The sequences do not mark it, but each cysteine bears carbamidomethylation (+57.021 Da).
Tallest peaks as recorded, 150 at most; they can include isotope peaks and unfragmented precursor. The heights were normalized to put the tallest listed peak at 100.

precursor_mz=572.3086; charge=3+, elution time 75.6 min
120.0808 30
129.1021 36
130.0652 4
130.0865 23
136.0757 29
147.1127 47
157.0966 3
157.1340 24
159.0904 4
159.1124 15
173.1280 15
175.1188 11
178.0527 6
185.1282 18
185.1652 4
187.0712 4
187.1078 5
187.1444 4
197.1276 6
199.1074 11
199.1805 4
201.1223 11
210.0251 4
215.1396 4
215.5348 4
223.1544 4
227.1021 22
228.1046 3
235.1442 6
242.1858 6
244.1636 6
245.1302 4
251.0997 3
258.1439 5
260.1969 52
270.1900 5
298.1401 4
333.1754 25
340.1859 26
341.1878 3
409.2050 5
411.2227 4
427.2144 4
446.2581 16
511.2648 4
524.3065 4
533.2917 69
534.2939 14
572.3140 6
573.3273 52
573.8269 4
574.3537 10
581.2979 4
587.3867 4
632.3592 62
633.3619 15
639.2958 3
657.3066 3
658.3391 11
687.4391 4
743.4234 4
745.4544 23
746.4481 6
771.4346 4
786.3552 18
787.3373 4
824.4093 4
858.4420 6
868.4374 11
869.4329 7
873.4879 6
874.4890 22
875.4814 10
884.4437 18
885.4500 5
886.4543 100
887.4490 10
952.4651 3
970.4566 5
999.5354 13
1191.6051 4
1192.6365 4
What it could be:
1. IAPQ(deam)LSTEELVSLGEK, probability 95%
Matched intensity: 40%; Bond coverage: 9 of 15; Source protein: Afamin (AFM, P43652); Neutral mass: 1713.904 Da; Residues the ladder does not order: I1-A2, P3-Q4, S6-E8, E9-L10, G14-E15
Ions assigned: 147.11 is y1, 333.18 is y3, 446.26 is y4, 533.29 is y5, 632.36 is y6, 874.49 is y8, 1191.61 is y11, 185.13 is b2, 411.22 is b4, 524.31 is b5, 129.10 is y1-18, 130.09 is y1-17, 258.14 is y2-18, 130.07 is y2-17^2, 824.41 is b8-17, 952.47 is b9-18, 157.13 is a2, 298.14 is internal APQ(deam), 340.19 is internal PQ(deam)L, 427.21 is internal PQ(deam)LS, 657.31 is internal PQ(deam)LSTE, 341.19 is internal PQ(deam)L+i, 534.29 is y5+i, 633.36 is y6+i

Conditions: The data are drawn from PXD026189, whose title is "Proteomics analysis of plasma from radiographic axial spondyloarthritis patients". In terms of species, the sample is from Homo sapiens. Sample conditions: material: depleted plasma; treatment: adalimumab; clinical group: axial spondyloarthritis, non-responder. The peptides come from proteins digested with trypsin. The data come from Q Exactive HF.